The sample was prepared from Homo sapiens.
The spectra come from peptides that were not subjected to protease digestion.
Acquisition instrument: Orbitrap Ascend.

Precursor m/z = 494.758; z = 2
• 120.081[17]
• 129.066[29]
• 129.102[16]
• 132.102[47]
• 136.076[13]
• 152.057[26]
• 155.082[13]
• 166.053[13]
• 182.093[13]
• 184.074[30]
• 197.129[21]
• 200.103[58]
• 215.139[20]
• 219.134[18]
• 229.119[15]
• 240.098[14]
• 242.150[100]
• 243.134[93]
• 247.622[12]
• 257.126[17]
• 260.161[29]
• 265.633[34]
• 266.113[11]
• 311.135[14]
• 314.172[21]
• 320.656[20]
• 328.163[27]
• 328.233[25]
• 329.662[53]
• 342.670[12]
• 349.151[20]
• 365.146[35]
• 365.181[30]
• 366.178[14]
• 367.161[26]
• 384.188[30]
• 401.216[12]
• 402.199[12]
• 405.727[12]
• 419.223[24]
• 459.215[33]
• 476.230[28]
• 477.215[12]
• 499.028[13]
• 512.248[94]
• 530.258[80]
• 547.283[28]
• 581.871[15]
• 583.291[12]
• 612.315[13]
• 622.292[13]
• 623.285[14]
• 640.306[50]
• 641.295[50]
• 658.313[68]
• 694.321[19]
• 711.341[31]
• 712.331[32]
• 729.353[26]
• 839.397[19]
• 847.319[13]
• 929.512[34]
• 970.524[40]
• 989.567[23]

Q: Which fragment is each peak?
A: y1 +L = 132.102, y2 +Q = 260.161, b2 +QA = 200.103, b4 +TT = 402.199, b5 +Q = 530.258, b6 +Q = 658.313, b7 +A = 729.353, y2-H2O = 242.150, y2-NH3 = 243.134, y3-NH3 = 314.172, b2-H2O = 182.093, b4-H2O = 384.188, b5-H2O = 512.248, b6-H2O = 640.306, b6-NH3 = 641.295, b7-H2O = 711.341, b7-NH3 = 712.331, b8-H2O = 839.397, int. QQ = 257.126, int. QQA = 328.163

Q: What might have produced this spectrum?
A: QATTQQAQL
Conf.: 99%

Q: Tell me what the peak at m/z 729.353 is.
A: It is b7 at m/z 729.353: the first 7 residues (QATTQQA), charge 1+.